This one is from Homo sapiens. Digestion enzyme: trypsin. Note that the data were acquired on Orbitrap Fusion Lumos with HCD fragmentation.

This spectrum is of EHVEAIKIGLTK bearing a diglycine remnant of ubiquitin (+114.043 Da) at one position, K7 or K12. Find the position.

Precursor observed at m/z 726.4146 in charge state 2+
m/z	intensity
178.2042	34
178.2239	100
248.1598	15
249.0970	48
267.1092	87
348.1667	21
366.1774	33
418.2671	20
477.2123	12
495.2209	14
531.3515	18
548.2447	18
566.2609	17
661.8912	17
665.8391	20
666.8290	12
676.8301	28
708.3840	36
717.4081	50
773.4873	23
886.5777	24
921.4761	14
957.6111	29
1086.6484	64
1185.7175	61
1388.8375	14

Modification site K7, peptide EHVEAIK[GG]IGLTK. K7, not K12, is consistent with y2 at 248.1598, y4 at 418.2671 and y5 at 531.3515.

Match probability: 99%
Ions assigned:
b2: 267.1092
y9: 1086.6484
y10: 1185.7175
precursor-H2O²⁺: 717.4081
b2-H2O: 249.0970
b3: 366.1774
y8: 957.6111
y7: 886.5777
y6: 773.4873
b3-H2O: 348.1667
y4: 418.2671
b5-H2O: 548.2447
y5: 531.3515
y11²⁺: 661.8912
b5: 566.2609
y2: 248.1598
b7: 921.4761
b4: 495.2209
b4-H2O: 477.2123